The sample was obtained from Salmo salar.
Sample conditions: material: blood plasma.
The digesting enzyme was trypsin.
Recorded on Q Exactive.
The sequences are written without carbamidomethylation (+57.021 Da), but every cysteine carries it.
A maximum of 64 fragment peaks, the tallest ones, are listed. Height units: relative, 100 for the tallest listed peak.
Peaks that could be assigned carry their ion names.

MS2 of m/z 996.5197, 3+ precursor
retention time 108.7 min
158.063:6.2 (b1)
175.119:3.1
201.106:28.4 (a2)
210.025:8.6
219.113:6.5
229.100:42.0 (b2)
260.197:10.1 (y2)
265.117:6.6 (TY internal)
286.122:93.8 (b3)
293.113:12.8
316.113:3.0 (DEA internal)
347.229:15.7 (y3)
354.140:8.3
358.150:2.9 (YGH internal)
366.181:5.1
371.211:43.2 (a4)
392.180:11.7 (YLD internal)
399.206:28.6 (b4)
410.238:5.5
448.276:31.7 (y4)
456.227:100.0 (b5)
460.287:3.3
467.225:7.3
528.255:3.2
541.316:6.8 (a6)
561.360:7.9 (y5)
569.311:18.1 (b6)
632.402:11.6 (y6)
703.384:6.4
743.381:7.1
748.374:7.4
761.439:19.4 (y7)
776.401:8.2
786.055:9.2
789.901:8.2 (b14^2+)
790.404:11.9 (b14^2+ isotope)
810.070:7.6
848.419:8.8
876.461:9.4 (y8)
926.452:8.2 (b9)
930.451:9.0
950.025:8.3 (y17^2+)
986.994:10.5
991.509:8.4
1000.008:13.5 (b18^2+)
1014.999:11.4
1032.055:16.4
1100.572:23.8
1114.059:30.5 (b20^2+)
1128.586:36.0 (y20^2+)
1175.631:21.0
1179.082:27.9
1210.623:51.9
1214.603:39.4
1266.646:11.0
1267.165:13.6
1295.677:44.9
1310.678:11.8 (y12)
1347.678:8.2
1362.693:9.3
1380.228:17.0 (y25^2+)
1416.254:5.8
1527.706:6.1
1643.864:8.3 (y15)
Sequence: (+26.02)-MAGLGLYGHYVRPHVGTYLDEAITSIK
Reliability: fairly confident, 90%
Monoisotopic mass: 2986.5375 Da
Precursor mass error: -0.1 ppm
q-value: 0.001
Neutral mass: 2986.537 Da